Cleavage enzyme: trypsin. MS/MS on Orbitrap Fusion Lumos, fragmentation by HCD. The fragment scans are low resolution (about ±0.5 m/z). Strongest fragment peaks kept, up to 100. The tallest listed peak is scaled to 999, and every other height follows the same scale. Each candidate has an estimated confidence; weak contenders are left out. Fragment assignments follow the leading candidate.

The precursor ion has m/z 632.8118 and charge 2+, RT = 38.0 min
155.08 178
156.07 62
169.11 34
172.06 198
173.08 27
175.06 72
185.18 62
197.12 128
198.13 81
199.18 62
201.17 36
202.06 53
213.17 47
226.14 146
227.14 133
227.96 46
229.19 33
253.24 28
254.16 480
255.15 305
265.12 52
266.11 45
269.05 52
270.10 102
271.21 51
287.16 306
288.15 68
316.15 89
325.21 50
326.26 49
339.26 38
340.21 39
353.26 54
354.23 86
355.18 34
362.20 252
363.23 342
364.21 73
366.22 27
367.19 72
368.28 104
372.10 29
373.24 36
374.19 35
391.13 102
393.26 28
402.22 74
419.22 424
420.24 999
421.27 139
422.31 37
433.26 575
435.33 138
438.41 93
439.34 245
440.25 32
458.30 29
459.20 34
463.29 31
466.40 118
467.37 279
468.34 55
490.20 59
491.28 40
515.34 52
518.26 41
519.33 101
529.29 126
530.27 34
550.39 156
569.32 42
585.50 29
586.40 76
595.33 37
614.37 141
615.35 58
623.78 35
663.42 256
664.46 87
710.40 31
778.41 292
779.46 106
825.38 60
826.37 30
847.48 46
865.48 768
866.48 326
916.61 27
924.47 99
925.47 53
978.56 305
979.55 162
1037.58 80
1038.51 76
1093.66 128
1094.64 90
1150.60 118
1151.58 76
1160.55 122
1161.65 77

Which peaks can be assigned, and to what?
m/z 175.06: y1 +R
m/z 435.33: y3 +FL
m/z 550.39: y4 +D
m/z 663.42: y5 +L
m/z 778.41: y6 +D
m/z 865.48: y7 +S
m/z 433.26: y7^2
m/z 978.56: y8 +L
m/z 1093.66: y9 +D
m/z 1150.60: y10 +G
m/z 172.06: b2 +NG
m/z 287.16: b3 +D
m/z 847.48: y7-H2O
m/z 155.08: b2-NH3
m/z 269.05: b3-H2O
m/z 270.10: b3-NH3
m/z 664.46: y5 13C
m/z 779.46: y6 13C
m/z 866.48: y7 13C
m/z 979.55: y8 13C
m/z 1094.64: y9 13C
m/z 1151.58: y10 13C

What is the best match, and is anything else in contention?
NGDLSDLDFLR, probability 99%

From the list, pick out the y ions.
y1, y3, y4, y5, y6, y7, y8, y9 and y10.

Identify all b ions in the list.
b2 and b3.

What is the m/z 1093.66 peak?
The m/z 1093.66 peak is y9, meaning the last 9 residues (DLSDLDFLR), charge 1+.